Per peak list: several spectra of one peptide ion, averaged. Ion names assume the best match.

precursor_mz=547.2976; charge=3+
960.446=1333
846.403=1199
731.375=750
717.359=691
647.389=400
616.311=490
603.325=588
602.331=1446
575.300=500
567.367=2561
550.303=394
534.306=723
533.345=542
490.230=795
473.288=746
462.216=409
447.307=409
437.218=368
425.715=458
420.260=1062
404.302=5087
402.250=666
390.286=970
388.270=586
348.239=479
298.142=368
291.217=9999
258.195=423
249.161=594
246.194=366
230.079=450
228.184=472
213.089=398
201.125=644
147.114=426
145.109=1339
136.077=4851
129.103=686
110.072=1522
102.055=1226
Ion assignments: 102.055 imm. E | 136.077 imm. Y | 145.109 intact tag | 230.079 int. DN | 258.195 b1 | 291.217 y1 | 404.302 y2 | 473.288 b3 | 567.367 y3 | 575.300 y8-18^2+ | 602.331 b4 | 603.325 b4 isotope | 731.375 b5 | 846.403 b6 | 960.446 b7
What it could be: {"[+144.1021]-LTNEEDNLYIK[+144.1021]": 0.99}
Modified residues: an iTRAQ 4-plex tag on the N-terminus and an iTRAQ 4-plex tag on K11 | Molecular formula: C67[13C]6H118N16[15N]2O24 | Calculated mass: 1638.8708 Da | Cleavages seen: 9 of 10 | Stretches of unproven order: T2-N3

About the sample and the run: The sample originates from Plasmodium falciparum. Fragmentation used: HCD.